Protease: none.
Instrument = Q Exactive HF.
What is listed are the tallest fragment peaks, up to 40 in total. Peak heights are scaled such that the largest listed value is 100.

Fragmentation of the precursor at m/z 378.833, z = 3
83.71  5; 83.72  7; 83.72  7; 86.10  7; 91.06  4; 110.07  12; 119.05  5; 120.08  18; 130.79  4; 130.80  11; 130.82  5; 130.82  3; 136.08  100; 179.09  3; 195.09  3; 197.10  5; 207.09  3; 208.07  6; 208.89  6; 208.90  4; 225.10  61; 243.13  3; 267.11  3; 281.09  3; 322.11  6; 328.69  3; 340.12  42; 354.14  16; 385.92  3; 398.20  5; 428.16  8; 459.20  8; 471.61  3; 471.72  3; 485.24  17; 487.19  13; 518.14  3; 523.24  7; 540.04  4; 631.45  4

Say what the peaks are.
398.20 → y(3) +HEL
485.24 → y(4) +S
225.10 → b(2) +SH
340.12 → b(3) +D
487.19 → b(4) +F
243.13 → y(2)-H2O
207.09 → b(2)-H2O
322.11 → b(3)-H2O
197.10 → a(2)
459.20 → a(4)
267.11 → internal HE
354.14 → internal SHE
86.10 → imm(L/I)
110.07 → imm(H)
120.08 → imm(F)
136.08 → imm(Y)

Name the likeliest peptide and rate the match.
SHDFYSHEL [99%]

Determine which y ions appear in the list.
y3 and y4.

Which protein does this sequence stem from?
Mitogen-activated protein kinase kinase kinase 1 (MAP3K1, Q13233), residues 497 to 505.